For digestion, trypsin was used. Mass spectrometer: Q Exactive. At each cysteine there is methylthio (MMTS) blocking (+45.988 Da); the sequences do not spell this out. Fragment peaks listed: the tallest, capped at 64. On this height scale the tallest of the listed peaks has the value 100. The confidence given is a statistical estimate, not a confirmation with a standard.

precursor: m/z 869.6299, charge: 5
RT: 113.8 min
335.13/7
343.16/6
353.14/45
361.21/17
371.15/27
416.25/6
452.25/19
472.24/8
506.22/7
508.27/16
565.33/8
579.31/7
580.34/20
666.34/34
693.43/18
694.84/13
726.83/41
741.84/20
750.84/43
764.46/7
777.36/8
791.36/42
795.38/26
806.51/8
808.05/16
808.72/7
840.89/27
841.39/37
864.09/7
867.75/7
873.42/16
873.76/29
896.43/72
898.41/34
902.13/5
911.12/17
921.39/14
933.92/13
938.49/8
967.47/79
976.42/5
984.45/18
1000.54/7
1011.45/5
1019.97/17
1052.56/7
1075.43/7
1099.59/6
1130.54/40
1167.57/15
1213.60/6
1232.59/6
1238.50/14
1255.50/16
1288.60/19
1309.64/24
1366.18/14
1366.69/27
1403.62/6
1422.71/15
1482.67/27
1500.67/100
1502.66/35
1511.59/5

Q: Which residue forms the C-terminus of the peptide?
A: Lysine, written K.

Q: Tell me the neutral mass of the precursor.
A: Using (m/z − 1.00728) × 5, the mass is 4343.113 Da.

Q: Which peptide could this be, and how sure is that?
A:
1. KLTQNQEHTEENEVDATAKPTGPVILPDGTYATESAFDVK	99%

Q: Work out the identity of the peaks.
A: {"1500.67": "y14+", "967.47": "y9+", "896.43": "y8+", "750.84": "y14++", "791.36": "b13++", "726.83": "b12++", "1130.54": "y10+", "841.39": "b14++ 13C", "666.34": "y6+", "898.41": "b15++", "873.76": "b24+++ 13C", "371.15": "internal PDGT", "1482.67": "y14-H2O+", "840.89": "b14++", "1366.69": "b25++ 13C", "795.38": "y7+", "1309.64": "b24++", "741.84": "y14-H2O++", "452.25": "internal PTGPV", "1288.60": "y12+", "984.45": "b17++", "1019.97": "b18++", "911.12": "b25+++", "361.21": "y3+", "873.42": "b24+++", "808.05": "b22+++", "508.27": "y4+", "1422.71": "b26++", "1366.18": "b25++", "933.92": "b16++", "565.33": "internal PTGPVI", "579.31": "y5+", "343.16": "internal NEV", "1403.62": "y13+", "1011.45": "b18-NH3++"}

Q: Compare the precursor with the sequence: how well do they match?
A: From the calculated m/z, 869.6289, an error of +1.1 ppm follows.

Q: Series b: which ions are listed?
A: b12, b13, b14, b15, b16, b17, b18, b22, b24, b25 and b26.

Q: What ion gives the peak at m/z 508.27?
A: It is y4+ at m/z 508.27: the last 4 residues (FDVK), charge 1+.